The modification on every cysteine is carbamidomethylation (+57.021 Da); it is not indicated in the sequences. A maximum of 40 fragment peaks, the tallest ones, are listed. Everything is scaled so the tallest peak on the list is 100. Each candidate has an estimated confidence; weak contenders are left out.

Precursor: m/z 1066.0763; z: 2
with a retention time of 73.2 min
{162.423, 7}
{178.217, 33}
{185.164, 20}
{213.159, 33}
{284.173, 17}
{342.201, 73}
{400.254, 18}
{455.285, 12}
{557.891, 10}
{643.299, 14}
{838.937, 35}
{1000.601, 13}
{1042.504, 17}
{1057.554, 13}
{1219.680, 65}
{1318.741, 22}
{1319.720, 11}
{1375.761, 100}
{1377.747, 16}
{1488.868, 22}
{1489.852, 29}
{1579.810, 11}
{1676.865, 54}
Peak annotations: {"y2": 284.17, "y13": 1579.81, "y14": 1676.87, "y14^2": 838.94, "b2": 213.16, "b3": 342.20, "b4": 455.29, "a2": 185.16, "precursor-17^2": 1057.55}
Assignment: IVEIPFNSTNKYQLSIHK
Confidence in the match: very likely
Other possibilities: -
Mods: none | Elemental formula: C98H155N25O28 | Precursor mass error: -4.4 ppm | Intensity explained: 42% | Bonds covered: 5 of 17 | From protein: Sodium/potassium-transporting ATPase subunit alpha-1 (ATP1A1, P05023) | Taxon: Homo sapiens | Precursor neutral mass: 2130.138 Da

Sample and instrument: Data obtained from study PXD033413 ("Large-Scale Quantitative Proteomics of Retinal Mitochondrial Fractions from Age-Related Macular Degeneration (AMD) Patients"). Organism of origin: Homo sapiens. Sample details: material: retinal pigment epithelium, organelle-enriched fraction; clinical group: no AMD (Minnesota Grading System stage 1). The protease used was trypsin. The instrument was Orbitrap Fusion Lumos.